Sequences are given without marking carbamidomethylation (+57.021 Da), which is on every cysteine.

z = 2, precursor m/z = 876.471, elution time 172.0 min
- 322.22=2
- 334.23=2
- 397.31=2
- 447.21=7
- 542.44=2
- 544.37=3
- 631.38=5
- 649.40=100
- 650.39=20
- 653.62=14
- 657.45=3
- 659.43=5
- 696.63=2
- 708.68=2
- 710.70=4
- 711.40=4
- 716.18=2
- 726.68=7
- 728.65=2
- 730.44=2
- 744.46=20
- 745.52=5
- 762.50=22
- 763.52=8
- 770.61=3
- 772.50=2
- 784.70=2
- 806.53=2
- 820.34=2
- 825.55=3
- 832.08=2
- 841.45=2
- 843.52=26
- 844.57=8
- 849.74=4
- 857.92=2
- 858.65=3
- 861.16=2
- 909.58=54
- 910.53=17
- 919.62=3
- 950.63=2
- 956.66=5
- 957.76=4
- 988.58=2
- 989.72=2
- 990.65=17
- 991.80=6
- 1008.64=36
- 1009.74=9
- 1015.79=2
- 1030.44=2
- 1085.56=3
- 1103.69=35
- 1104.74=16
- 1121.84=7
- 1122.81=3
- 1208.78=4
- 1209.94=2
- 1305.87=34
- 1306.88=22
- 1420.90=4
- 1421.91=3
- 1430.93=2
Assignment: IAFDPSLVFIPTEFR, secure
PTMs: none
Molecular formula: C85H126N18O22
Calculated mass: 1750.9294 Da
Intensity explained: 84%
Bond coverage: 9 of 14
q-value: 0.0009
Cleavage: one end was not made by the enzyme
Order not shown by the fragments: I1-F3, P11-E13, F14-R15
Explained peaks: y5 649.40, y7 909.58, y8 1008.64, b10 1103.69, y11 1305.87, b8 843.52, y11 iso1 1306.88, y6 762.50, b7 744.46, y5 iso1 650.39, y7 iso1 910.53, b9 990.65, b10 iso1 1104.74, y11++ 653.62, y8 iso1 1009.74, b8 iso1 844.57, y6 iso1 763.52, b4 447.21, y9 1121.84, b9 iso1 991.80, y12 1420.90, y10 1208.78, b8-H2O 825.55, y12 iso1 1421.91, b5 544.37, y9 iso1 1122.81, y2 322.22, y10 iso1 1209.94, b13 1430.93

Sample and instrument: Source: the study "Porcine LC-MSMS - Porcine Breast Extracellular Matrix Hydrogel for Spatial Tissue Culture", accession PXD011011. Sample from Sus scrofa domesticus. Proteomic characterisation of the extracellular matrix extracted from decellularised porcine breast fatty tissue, used to make hydrogels and porous scaffolds for spatial culture of human breast cells. Decellularisation with detergents (conventional method versus a modified method) was followed by protein extraction with a urea/thiourea gradient and LC-MS/MS identification. The sample was digested using trypsin. The instrument in this experiment was LTQ Orbitrap Elite. Fragment m/z values are accurate only to about 0.5.